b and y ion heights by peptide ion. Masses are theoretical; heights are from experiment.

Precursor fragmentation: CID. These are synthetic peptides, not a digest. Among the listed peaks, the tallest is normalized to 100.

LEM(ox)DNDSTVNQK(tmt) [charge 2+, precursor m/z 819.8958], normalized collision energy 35
376.276 33 y1
390.169 6 b3
504.334 35 y2
505.196 8 b4
567.801 4 y8^2
618.377 100 y3
619.239 29 b5
698.832 33 y10^2
717.446 45 y4
734.266 15 b6
763.354 9 y11^2
905.525 44 y6
922.346 8 b8
1020.552 26 y7
1021.414 47 b9
1134.595 17 y8
1135.457 15 b10
1249.622 19 y9
1263.516 15 b11
1396.658 3 y10

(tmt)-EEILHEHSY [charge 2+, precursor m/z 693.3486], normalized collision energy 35
268.111 2 y4^2
269.113 3 y2
336.640 5 y5^2
359.213 6 b1
406.172 31 y3
426.245 13 b5^2
488.255 15 b2
490.766 26 b6^2
514.246 2 y8^2
535.215 12 y4
559.296 100 b7^2
601.339 25 b3
602.812 78 b8^2
672.274 25 y5
714.424 49 b4
785.358 6 y6
851.482 56 b5
898.442 5 y7
980.525 91 b6
1027.484 3 y8
1117.584 2 b7

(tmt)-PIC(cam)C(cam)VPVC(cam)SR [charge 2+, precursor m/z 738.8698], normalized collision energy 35
309.655 2 y5^2
327.223 2 b1
359.189 2 y6^2
422.182 6 y3
439.205 3 y7^2
440.307 32 b2
521.250 5 y4
575.762 3 y9^2
600.338 25 b3
618.303 75 y5
717.371 54 y6
760.368 54 b4
859.437 100 b5
877.402 33 y7
956.490 6 b6
1037.432 59 y8
1055.558 38 b7
1150.517 19 y9
1215.589 10 b8
1302.621 27 b9

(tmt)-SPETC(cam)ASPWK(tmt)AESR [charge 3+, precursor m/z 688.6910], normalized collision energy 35
262.151 22 y2
317.202 13 b1
391.194 1 y3
410.248 1 y5^2
462.231 3 y4
543.298 17 b3
551.814 12 y7^2
595.330 9 y8^2
630.849 5 y9^2
644.345 5 b4
710.864 5 y10^2
761.388 32 y11^2
801.921 16 b10^2
804.376 5 b5
819.489 2 y5
825.909 3 y12^2
837.440 13 b11^2
874.435 78 y13^2
875.413 20 b6
901.961 100 b12^2
945.477 23 b13^2
962.445 11 b7
1005.568 2 y6
1102.621 9 y7
1189.653 3 y8
1260.690 3 y9

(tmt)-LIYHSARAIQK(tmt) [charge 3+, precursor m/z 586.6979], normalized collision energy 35
188.642 4 y1^2
343.254 33 b1
344.731 9 y4^2
376.276 42 y1
378.734 9 b4^2
422.782 22 y5^2
456.338 24 b2
457.768 11 b6^2
458.301 20 y6^2
501.816 16 y7^2
504.334 36 y2
535.819 18 b7^2
570.346 20 y8^2
571.338 36 b8^2
617.418 20 y3
619.402 33 b3
627.880 7 b9^2
651.878 67 y9^2
688.456 40 y4
691.909 27 b10^2
708.420 100 y10^2
756.461 22 b4
843.493 4 b5
844.557 4 y5
914.530 4 b6
915.594 4 y6
1002.626 2 y7

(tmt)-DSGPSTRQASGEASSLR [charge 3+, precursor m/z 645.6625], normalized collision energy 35
288.203 1 y2
345.197 22 b1
375.235 3 y3
432.229 5 b2
439.222 3 y9^2
462.267 6 y4
465.746 19 b7^2
489.251 15 b3
503.252 4 y10^2
529.775 7 b8^2
533.304 26 y5
565.294 6 b9^2
581.302 5 y11^2
586.303 5 b4
608.810 6 b10^2
631.826 14 y12^2
637.320 10 b11^2
662.347 3 y6
673.335 11 b5
675.342 1 y13^2
701.842 56 b12^2
719.368 15 y7
723.868 6 y14^2
737.360 20 b13^2
752.379 14 y15^2
774.383 8 b6
780.876 22 b14^2
795.895 100 y16^2
806.400 28 y8
824.392 37 b15^2
877.437 15 y9
880.934 19 b16^2
930.484 1 b7
1005.496 12 y10
1058.543 2 b8

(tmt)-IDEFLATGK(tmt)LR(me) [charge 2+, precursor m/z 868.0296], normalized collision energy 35
302.219 2 y2
343.254 22 b1
444.795 2 y6^2
458.281 100 b2
501.337 2 y7^2
574.871 18 y8^2
587.324 53 b3
639.393 90 y9^2
659.477 7 y3
696.906 10 y10^2
716.498 28 y4
717.424 30 b9^2
734.392 43 b4
773.966 26 b10^2
817.546 58 y5
847.476 52 b5
888.583 67 y6
918.513 26 b6
1001.667 35 y7
1019.561 11 b7
1076.583 3 b8
1148.735 53 y8
1277.778 78 y9
1392.805 43 y10
1433.840 10 b9
1546.925 22 b10

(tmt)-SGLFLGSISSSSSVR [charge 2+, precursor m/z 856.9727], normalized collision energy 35
274.187 1 y2
317.202 10 b1
361.219 3 y3
374.224 30 b2
448.251 4 y4
487.308 64 b3
535.283 8 y5
622.315 11 y6
634.376 84 b4
709.348 28 y7
747.460 51 b5
804.482 27 b6
822.432 14 y8
891.514 38 b7
909.464 22 y9
966.485 100 y10
1004.598 20 b8
1079.569 63 y11
1091.630 18 b9
1178.662 5 b10
1226.638 57 y12
1265.694 5 b11
1339.722 9 y13
1352.726 5 b12
1396.743 24 y14
1439.758 7 b13
1538.826 14 b14

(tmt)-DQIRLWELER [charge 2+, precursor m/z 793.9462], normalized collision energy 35
304.162 1 y2
345.197 15 b1
417.246 14 y3
473.256 4 b2
546.288 2 y4
557.822 12 y8^2
586.340 11 b3
621.851 100 y9^2
642.369 5 b8^2
706.890 16 b9^2
732.367 6 y5
742.441 8 b4
845.452 8 y6
855.525 2 b5
1001.553 2 y7
1041.604 3 b6
1114.637 3 y8
1170.647 15 b7
1242.695 5 y9
1283.731 2 b8
1412.774 19 b9

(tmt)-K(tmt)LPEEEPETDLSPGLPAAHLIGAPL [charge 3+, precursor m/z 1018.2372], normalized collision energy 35
463.807 5 b4^2
528.329 9 b5^2
587.428 5 b1
592.850 25 b6^2
641.376 2 b7^2
700.512 7 b2
705.898 11 b8^2
720.440 2 y7
756.422 5 b9^2
813.935 64 b10^2
862.515 100 y9
870.477 61 b11^2
913.993 70 b12^2
926.608 2 b4
935.009 5 y19^2
959.567 20 y10
991.030 14 b14^2
999.531 7 y20^2
1047.572 52 b15^2
1055.650 5 b5
1129.673 2 y12
1131.617 7 b17^2
1167.136 16 b18^2
1184.693 20 b6
1226.726 36 y13
1235.665 7 b19^2
1313.758 11 y14
1348.749 7 b21^2
1377.260 5 b22^2
1412.778 32 b23^2
1426.842 7 y15
1739.947 2 b11
1826.979 5 b12

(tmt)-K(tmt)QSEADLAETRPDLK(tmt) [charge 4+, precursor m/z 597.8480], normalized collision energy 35
294.218 4 b1^2
351.223 3 y4^2
358.247 3 b2^2
376.276 6 y1
401.763 4 b3^2
429.274 1 y5^2
466.284 13 b4^2
479.798 100 y6^2
489.360 43 y2
501.803 5 b5^2
544.319 2 y7^2
559.316 52 b6^2
563.318 28 b11^3
579.838 5 y8^2
587.428 4 b1
601.321 1 y14^3
604.387 2 y3
615.858 14 b7^2
634.011 86 b13^3
636.380 26 y9^2
651.377 21 b8^2
671.705 3 b14^3
693.893 6 y10^2
701.440 31 y4
715.487 75 b2
729.412 5 y11^2
766.422 2 b10^2
793.933 2 y12^2
837.449 5 y13^2
892.999 2 b12^2
901.478 2 y14^2
950.512 2 b13^2

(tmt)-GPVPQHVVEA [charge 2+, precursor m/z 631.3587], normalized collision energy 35
318.166 2 y3
423.245 64 b6^2
472.779 100 b7^2
483.313 19 b3
522.314 48 b8^2
554.293 6 y5
580.366 6 b4
586.835 56 b9^2
682.352 1 y6
708.424 20 b5
779.405 11 y7
845.483 8 b6
944.552 5 b7

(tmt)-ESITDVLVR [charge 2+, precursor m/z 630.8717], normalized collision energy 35
274.187 1 y2
359.213 8 b1
387.271 1 y3
446.245 5 b2
486.340 95 y4
559.329 6 b3
601.367 5 y5
660.377 3 b4
702.414 4 y6
775.404 100 b5
815.499 3 y7
874.472 13 b6
902.531 12 y8
987.556 16 b7
1086.624 12 b8

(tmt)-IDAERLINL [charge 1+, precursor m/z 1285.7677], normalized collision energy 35
458.281 6 b2
529.318 2 b3
628.414 15 y5
658.361 4 b4
757.457 2 y6
814.462 10 b5
828.494 100 y7
927.546 5 b6
943.521 6 y8
1040.630 9 b7
1154.673 46 b8